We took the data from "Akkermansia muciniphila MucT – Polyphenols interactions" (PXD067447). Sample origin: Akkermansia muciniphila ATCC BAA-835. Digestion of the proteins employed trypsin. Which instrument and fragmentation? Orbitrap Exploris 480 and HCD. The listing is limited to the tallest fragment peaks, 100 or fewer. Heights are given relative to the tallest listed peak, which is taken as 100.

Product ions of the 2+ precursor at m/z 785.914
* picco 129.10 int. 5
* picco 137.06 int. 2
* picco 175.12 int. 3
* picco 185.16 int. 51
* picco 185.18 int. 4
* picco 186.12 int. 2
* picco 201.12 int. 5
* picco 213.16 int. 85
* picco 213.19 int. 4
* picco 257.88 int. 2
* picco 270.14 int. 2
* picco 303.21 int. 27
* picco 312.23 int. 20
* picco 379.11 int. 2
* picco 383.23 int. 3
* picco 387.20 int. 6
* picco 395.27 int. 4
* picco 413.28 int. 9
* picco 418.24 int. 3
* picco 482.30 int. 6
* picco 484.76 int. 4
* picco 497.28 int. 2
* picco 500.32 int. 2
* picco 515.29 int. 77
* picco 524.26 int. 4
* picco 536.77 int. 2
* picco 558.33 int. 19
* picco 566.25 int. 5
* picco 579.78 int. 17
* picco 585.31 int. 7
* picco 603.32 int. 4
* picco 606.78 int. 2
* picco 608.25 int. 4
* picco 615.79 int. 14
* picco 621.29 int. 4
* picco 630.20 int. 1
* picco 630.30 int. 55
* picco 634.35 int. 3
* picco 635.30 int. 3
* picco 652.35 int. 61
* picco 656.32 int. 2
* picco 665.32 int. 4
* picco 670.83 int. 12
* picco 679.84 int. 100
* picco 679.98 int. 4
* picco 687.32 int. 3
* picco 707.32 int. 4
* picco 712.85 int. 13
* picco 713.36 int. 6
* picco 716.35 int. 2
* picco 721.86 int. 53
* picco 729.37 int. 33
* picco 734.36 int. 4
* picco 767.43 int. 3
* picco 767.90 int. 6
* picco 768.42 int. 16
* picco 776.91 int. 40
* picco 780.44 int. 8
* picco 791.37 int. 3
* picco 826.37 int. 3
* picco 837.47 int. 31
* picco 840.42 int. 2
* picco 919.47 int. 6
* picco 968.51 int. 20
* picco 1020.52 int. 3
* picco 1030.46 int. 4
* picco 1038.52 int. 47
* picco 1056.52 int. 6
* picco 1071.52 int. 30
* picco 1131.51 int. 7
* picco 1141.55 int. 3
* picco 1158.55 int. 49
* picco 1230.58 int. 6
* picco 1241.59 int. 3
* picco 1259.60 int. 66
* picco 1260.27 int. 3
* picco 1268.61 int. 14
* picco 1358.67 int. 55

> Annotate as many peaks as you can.
303.21 is y2 +RK, 418.24 is y3 +D, 515.29 is y4 +P, 652.35 is y5 +H, 780.44 is y6 +K, 837.47 is y7 +G, 968.51 is y8 +M, 484.76 is y8++, 1071.52 is y9 +C, 1158.55 is y10 +S, 579.78 is y10++, 1259.60 is y11 +T, 630.30 is y11++, 1358.67 is y12 +V, 679.84 is y12++, 729.37 is y13++ +V, 213.16 is b2 +IV, 312.23 is b3 +V, 413.28 is b4 +T, 603.32 is b6 +SC, 734.36 is b7 +M, 791.37 is b8 +G, 919.47 is b9 +K, 1268.61 is b12 +HPD, 129.10 is y1-H2O, 497.28 is y4-H2O, 634.35 is y5-H2O, 1241.59 is y11-H2O, 621.29 is y11-H2O++, 670.83 is y12-H2O++, 395.27 is b4-H2O, 482.30 is b5-H2O, 585.31 is b6-H2O, 716.35 is b7-H2O, 1038.52 is b10-H2O, 185.16 is a2, 776.91 is p-H2O++, 186.12 is int GK, 201.12 is int VT

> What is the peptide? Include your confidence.
IVVTSCMGKHPDRK
Certainty: 0.99

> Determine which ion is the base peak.
That peak, m/z 679.84, is y12++: the last 12 residues (VTSCMGKHPDRK), charge 2+.

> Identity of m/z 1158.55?
That peak, m/z 1158.55, is y10: the last 10 residues (SCMGKHPDRK), charge 1+.

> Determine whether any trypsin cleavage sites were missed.
2 missed: after K9 and R13.